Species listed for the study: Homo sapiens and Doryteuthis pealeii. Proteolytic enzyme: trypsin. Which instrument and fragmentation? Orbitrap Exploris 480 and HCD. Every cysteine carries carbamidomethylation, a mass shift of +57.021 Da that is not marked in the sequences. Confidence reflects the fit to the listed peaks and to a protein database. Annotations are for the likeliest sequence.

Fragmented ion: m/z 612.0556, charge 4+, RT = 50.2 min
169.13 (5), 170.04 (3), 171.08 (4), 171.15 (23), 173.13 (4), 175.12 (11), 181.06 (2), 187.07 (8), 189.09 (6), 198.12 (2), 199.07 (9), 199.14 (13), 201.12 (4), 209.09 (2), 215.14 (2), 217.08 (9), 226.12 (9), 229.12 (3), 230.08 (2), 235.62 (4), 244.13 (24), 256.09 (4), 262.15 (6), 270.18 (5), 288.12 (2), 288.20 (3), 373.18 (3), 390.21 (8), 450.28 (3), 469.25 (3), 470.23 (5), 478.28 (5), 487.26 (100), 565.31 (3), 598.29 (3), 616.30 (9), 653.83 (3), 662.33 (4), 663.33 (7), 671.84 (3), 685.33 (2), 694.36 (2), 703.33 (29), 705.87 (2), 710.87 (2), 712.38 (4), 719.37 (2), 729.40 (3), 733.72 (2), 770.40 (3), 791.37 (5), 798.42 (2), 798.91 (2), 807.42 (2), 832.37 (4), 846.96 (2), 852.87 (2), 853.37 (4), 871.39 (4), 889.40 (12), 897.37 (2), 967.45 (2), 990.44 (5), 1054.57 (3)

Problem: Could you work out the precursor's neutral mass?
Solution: Subtract 1.00728 from the m/z and multiply the result by 4: 2444.193 Da.

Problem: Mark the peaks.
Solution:
ion	m/z
y1	175.12
y2	262.15
y3	390.21
y4	487.26
y4^2	244.13
y5	616.30
y6	703.33
y7	832.37
y8	889.40
y9	990.44
b2	199.14
b3	270.18
b5	478.28
b6	565.31
b7	712.38
b10	1054.57
b13^2	671.84
b16^2	807.42
y3-NH3	373.18
y4-H2O	469.25
y4-NH3	470.23
y4-NH3^2	235.62
y5-H2O	598.29
y6-H2O	685.33
y8-H2O	871.39
b7-H2O	694.36
b13-NH3^2	663.33
b14-H2O^2	719.37
b16-H2O^2	798.42
b16-NH3^2	798.91
a2	171.15
a5	450.28
internal SL-CO	173.13
internal GE	187.07
internal ES-CO	189.09
internal PQ-CO	198.12
internal ES-H2O	199.07
internal SL	201.12
internal LT	215.14
internal ES	217.08
internal PQ	226.12
internal DN	230.08
internal TGE	288.12

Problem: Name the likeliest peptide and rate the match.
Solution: VVAAHSFKVDNSSLTGESEPQSR
How sure: 99%

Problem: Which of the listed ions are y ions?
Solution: y1, y2, y3, y4, y5, y6, y7, y8 and y9.

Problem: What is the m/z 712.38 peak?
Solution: m/z 712.38, ion b7, the first 7 residues (VVAAHSF), charge 1+.

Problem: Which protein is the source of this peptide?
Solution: Sodium/potassium-transporting ATPase subunit alpha (A4LAB2, Doryteuthis pealeii), residues 210 to 232.

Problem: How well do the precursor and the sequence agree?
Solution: theoretical_mz=612.0556; error=0.0 ppm.